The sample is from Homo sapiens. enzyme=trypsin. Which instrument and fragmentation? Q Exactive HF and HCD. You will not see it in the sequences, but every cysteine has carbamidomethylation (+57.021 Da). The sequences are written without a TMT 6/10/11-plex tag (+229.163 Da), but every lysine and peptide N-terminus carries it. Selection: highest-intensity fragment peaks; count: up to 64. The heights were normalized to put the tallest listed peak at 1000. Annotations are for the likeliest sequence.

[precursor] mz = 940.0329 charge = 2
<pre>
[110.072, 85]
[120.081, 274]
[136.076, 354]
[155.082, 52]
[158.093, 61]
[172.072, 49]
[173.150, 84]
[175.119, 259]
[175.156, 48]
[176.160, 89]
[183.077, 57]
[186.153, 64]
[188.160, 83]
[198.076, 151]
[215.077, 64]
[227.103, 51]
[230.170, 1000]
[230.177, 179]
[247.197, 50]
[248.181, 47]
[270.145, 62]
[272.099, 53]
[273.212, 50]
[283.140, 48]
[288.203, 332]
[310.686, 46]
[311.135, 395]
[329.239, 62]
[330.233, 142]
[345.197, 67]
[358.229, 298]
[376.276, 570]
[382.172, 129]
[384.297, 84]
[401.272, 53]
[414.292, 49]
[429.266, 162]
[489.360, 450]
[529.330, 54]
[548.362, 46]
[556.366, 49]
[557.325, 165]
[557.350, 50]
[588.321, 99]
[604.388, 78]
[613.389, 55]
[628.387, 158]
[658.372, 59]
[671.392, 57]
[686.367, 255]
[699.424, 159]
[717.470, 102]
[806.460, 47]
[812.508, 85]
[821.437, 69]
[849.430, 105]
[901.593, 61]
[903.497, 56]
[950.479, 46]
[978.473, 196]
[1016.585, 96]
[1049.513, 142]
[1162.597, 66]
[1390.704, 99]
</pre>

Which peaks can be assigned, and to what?
136.076: immonium Y, 230.170: cleaved tag, 330.233: a1, 358.229: b1, 376.276: y1, 401.272: a2, 429.266: b2, 489.360: y2, 529.330: a3, 557.325: b3, 604.388: y3, 658.372: a4, 686.367: b4, 717.470: y4, 821.437: a5, 849.430: b5, 901.593: y6, 950.479: a6, 978.473: b6, 1049.513: b7, 1162.597: b8, 1390.704: b10

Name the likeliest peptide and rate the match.
QAQEYEALLN(+0.98)IK [99%]

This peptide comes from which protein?
Keratin, type I cytoskeletal 18 (KRT18, P05783), residues 359 to 370.

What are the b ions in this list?
b1, b2, b3, b4, b5, b6, b7, b8 and b10.

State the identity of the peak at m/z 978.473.
The ion at m/z 978.473 is b6, corresponding to the first 6 residues (QAQEYE), charge 1+.